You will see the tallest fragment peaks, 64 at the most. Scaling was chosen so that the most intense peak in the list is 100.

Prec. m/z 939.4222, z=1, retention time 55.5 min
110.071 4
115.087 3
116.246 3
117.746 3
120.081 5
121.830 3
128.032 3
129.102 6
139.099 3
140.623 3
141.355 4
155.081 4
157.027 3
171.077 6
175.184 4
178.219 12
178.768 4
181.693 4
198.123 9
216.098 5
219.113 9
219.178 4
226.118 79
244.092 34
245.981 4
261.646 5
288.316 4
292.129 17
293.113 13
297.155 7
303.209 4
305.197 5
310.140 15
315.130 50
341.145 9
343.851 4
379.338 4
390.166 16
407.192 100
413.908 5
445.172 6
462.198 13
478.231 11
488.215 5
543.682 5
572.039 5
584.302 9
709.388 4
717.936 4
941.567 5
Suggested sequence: NEAFAPQY
Confidence: near certain, 99%
Molecular formula: C43H58N10O14
Calculated mass: 938.4134 Da
Error: +1.6 ppm
Backbone bonds with an ion: 5 of 7
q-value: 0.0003
Species: Homo sapiens
Measured neutral mass: 938.415 Da
Ion assignments:
y2 310.140
y3 407.192
y4 478.231
b2 244.092
b3 315.130
b4 462.198
y2-H2O 292.129
b4-NH3 445.172
a2 216.098
internal-PQ-CO 198.123
internal-AF 219.113
internal-PQ 226.118
internal-APQ 297.155
imm. F 120.081

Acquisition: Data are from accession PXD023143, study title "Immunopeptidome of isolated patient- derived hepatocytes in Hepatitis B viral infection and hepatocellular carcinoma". The sample was taken from Homo sapiens. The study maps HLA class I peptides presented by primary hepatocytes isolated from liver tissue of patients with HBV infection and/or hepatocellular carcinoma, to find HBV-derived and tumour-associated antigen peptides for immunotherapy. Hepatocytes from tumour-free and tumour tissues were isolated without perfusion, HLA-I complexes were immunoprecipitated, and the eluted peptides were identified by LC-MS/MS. Conditions of this sample: extract: HLA-I bound peptides (immunoprecipitation). The spectra come from peptides that were not subjected to protease digestion. How were the spectra acquired? On Orbitrap Fusion Lumos, using HCD.